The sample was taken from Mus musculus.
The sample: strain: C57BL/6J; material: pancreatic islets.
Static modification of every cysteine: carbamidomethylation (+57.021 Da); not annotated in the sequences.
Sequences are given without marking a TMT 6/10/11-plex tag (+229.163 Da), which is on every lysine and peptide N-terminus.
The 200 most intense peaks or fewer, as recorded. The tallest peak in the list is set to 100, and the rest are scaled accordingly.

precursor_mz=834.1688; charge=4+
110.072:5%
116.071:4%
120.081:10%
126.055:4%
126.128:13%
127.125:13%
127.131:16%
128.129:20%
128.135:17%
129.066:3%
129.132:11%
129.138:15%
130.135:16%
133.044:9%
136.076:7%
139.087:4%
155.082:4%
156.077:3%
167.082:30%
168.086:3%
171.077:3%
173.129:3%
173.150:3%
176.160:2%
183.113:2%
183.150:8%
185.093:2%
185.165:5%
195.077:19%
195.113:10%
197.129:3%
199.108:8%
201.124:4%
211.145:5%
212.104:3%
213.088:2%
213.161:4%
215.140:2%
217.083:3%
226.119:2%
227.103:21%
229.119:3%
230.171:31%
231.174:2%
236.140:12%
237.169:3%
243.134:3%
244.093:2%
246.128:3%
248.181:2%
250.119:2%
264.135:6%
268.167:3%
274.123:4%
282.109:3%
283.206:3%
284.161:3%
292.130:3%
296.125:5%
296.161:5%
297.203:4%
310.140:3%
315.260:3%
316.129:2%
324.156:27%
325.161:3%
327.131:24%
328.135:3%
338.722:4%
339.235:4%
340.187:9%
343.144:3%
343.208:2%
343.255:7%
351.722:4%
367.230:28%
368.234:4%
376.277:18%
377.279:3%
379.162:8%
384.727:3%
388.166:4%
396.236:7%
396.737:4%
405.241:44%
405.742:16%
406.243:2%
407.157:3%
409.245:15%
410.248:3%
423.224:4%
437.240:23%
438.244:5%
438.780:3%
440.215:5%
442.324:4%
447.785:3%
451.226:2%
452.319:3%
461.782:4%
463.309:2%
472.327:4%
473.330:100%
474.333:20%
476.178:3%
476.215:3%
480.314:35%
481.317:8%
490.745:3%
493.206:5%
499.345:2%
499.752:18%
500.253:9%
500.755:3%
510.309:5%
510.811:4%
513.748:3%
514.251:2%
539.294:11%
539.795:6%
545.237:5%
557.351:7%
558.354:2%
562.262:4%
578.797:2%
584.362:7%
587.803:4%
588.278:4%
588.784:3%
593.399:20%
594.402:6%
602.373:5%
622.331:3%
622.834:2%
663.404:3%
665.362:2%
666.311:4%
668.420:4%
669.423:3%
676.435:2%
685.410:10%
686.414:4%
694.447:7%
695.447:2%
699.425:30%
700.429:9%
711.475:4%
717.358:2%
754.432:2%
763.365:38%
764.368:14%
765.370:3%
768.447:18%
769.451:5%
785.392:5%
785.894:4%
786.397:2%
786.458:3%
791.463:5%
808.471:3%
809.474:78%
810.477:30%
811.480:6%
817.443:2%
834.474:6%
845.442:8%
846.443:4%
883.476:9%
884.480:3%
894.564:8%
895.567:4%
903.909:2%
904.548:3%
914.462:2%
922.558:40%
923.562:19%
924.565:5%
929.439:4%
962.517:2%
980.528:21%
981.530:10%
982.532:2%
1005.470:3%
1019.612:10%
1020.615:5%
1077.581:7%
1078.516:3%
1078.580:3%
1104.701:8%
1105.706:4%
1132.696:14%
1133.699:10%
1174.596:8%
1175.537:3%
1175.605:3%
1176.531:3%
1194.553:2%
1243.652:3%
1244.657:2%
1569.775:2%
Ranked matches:
  HLLTDLPLPPELPGGDPS(+79.97)PPDS(+79.97)PEPK | 99%
Modified residues: phosphorylation on S18 and phosphorylation on S22 | Chemical formula: C139[13C]8H233N31[15N]2O50P2 | Precursor error: +2.2 ppm | Source protein: Cyclin-dependent kinase 12 (Cdk12, Q14AX6) | Organism: Mus musculus | Measured neutral mass: 3332.646 Da | Order not shown by the fragments: P9-S18, P19-S22
Matched peaks: 473.330: y2, 809.474: b5, 405.241: b5^2, 922.558: b6, 480.314: b2, 230.171: whole tag, 810.477: b5 isotope, 699.425: y4, 367.230: b1, 324.156: int(PPE), 327.131: int(PGGD), 437.240: int(LPPE), 227.103: int(PE), 980.528: y7-H3PO4, 128.129: reporter ion, 474.333: y2 isotope, 593.399: b3, 923.562: b6 isotope, 768.447: y5-H3PO4, 376.277: y1, 128.135: reporter ion, 130.135: reporter ion, 405.742: b5^2 isotope, 127.131: reporter ion, 129.138: reporter ion, 1132.696: b8, 127.125: reporter ion, 126.128: reporter ion, 539.294: y8-H3PO4^2, 129.132: reporter ion, 981.530: y7-H3PO4 isotope, 195.113: int(PP), 1133.699: b8 isotope, 1019.612: b7, 340.187: int(PEL), 700.429: y4 isotope, 883.476: y6-H3PO4, 481.317: b2 isotope, 199.108: int(PE-CO), 183.150: int(LP-CO), 1104.701: a8, 894.564: a6, 396.236: b5-H2O^2, 1077.581: y8-H3PO4, 584.362: y3-H2O, 694.447: b4, 594.402: b3 isotope, 539.795: y8-H3PO4^2 isotope, 811.480: b5 2nd isotope, 791.463: b5-H2O, 769.451: y5-H3PO4 isotope, 438.244: int(LPPE) isotope, 602.373: y3, 510.309: b7^2, 110.072: Imm-H, 211.145: int(LP), 924.565: b6 2nd isotope, 1020.615: b7 isotope, 338.722: b4-H2O^2, 588.278: y8^2, 339.235: a1, 510.811: b7^2 isotope, 201.124: int(DL-CO), 155.082: int(PG), 895.567: a6 isotope, 396.737: b5-H2O^2 isotope, 1105.706: a8 isotope, 297.203: b3^2, 368.234: b1 isotope, 461.782: b6^2, 588.784: y8^2 isotope, 197.129: int(LT-H2O), 325.161: int(PPE) isotope, 212.104: int(PGG), 217.083: int(TD), 237.169: y2^2, 904.548: b6-H2O, 452.319: a2, 1078.580: y8-H3PO4 isotope, 268.167: int(LPG), 328.135: int(PGGD) isotope, 243.134: int(EL), 384.727: y5-H3PO4^2, 310.140: int(PPD), 229.119: int(DL), 884.480: y6-H3PO4 isotope, 377.279: y1 isotope, 676.435: b4-H2O, 231.174: whole tag isotope, 185.093: int(DP-CO), 406.243: b5^2 2nd isotope, 213.088: int(DP), 982.532: y7-H3PO4 2nd isotope, 695.447: b4 isotope, 215.140: int(LT)